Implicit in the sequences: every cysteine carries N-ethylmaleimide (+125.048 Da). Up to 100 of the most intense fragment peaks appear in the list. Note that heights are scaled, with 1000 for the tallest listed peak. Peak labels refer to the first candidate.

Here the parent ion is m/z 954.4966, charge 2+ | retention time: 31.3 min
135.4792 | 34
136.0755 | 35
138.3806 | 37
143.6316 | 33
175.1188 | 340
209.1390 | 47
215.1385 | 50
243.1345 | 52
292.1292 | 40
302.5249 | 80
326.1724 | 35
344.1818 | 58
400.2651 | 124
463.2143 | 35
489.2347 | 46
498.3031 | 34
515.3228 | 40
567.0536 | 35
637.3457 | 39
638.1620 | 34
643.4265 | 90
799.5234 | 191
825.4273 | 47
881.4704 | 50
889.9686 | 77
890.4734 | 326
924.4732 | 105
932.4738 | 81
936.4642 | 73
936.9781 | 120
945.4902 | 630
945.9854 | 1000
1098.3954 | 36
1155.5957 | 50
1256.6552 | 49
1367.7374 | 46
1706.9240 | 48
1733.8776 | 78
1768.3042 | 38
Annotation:
175.1188: y1
515.3228: y4
643.4265: y5
799.5234: y6
637.3457: y10^2+
889.9686: y14^2+
243.1345: b2
344.1818: b3
1733.8776: b14
498.3031: y4-NH3
1155.5957: y9-NH3
1256.6552: y10-NH3
881.4704: y14-NH3^2+
326.1724: b3-H2O
489.2347: b4-H2O
215.1385: a2
945.4902: prec-H2O^2+
945.9854: prec-NH3^2+
292.1292: internal YQ
136.0755: Imm-Y
Best match: ELTYQTEEDRKNLLR
Estimated probability: 0.50
Not ruled out: ELTYQTEEDRKNILR, 0.50

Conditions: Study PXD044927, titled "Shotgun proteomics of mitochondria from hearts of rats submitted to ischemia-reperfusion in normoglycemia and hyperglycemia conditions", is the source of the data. Material from Rattus norvegicus was analysed. Experimental condition: material: cardiac mitochondria; treatment: ex vivo ischemia-reperfusion; medium: hyperglycemic Krebs-Henseleit buffer. The enzyme used for digestion was trypsin. Spectra from Q Exactive HF.